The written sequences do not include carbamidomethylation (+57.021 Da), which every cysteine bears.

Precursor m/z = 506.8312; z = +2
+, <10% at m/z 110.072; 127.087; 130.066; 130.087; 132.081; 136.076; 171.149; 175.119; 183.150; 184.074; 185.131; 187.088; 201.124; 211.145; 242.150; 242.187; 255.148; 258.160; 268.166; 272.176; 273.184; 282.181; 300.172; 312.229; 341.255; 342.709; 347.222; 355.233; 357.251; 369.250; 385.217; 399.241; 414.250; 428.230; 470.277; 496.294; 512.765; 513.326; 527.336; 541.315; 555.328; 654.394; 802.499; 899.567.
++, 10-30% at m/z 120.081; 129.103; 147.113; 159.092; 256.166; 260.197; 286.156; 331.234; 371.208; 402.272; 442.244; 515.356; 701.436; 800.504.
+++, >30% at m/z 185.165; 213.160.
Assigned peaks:
* 147.113 = y1
* 260.197 = y2
* 331.234 = y3
* 402.272 = y4
* 515.356 = y5
* 701.436 = y6
* 800.504 = y7
* 899.567 = y8
* 213.160 = b2
* 312.229 = b3
* 129.103 = y1-H2O
* 130.087 = y1-NH3
* 242.187 = y2-H2O
* 342.709 = y6-NH3^2
* 185.165 = a2
* 256.166 = internal LAA
* 258.160 = internal VW-CO
* 272.176 = internal WL-CO
* 286.156 = internal VW
* 300.172 = internal WL
* 369.250 = internal LAAL
* 371.208 = internal WLA
* 399.241 = internal VWL
* 442.244 = internal WLAA
* 470.277 = internal VWLA
* 159.092 = immonium W
Matches:
1. LVVWLAALK: high
Modifications: none
Mass error: -0.2 ppm
Protein match: 5'-3' exoribonuclease 1 (NCU06678, Q7S7J5)
Residues: 944-952
Neutral mass: 1011.648 Da
Order not fixed by the main ion series: none

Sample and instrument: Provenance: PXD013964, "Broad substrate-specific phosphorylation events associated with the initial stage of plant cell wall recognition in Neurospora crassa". Source species: Neurospora crassa. Experimental condition: strain: FGSC 2489; genotype: wild type; medium: Vogel's salts, pre-grown on 2% sucrose; treatment: D-xylose; dose: 2 mM; time: 2 minute. enzyme=trypsin. The data come from Q Exactive.